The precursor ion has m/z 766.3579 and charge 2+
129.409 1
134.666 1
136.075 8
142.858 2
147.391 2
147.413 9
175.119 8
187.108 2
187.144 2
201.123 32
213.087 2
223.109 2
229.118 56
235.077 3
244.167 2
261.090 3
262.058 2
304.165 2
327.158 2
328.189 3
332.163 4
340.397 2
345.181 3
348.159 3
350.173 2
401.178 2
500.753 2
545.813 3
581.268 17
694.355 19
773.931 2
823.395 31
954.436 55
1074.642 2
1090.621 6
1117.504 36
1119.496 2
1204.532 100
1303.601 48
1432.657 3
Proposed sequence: VEVSYMEIYNER - 0.99
Mods: none
Formula: C67H102N16O23S
Monoisotopic mass: 1530.7024 Da
Precursor mass error: -0.8 ppm
Matched intensity: 88%
Cleavages seen: 9 of 11
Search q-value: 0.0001
Observed mass: 1530.701 Da
Residues whose order the peaks leave open: V1-E2, Y9-N10
Peak annotations:
* 136.075 = imm(Y)
* 175.119 = y1
* 187.108 = int VS
* 201.123 = a2
* 229.118 = b2
* 261.090 = int ME
* 304.165 = y2
* 328.189 = b3
* 332.163 = int VSY-H2O
* 350.173 = int VSY
* 401.178 = y3-NH3
* 581.268 = y4
* 694.355 = y5
* 823.395 = y6
* 954.436 = y7
* 1117.504 = y8
* 1204.532 = y9
* 1303.601 = y10

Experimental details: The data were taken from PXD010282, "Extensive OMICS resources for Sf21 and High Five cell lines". The study's record names Spodoptera frugiperda and Trichoplusia ni. Sample details: strain: High Five; material: cells; extract: tryptic peptides, high pH reversed-phase prefractionated; method: MaxQuant Andromeda peak list, HCD FTMS. The proteins underwent trypsin digestion. Peaks come from MaxQuant's processed lists, in which most multiply charged fragments are given as 1+.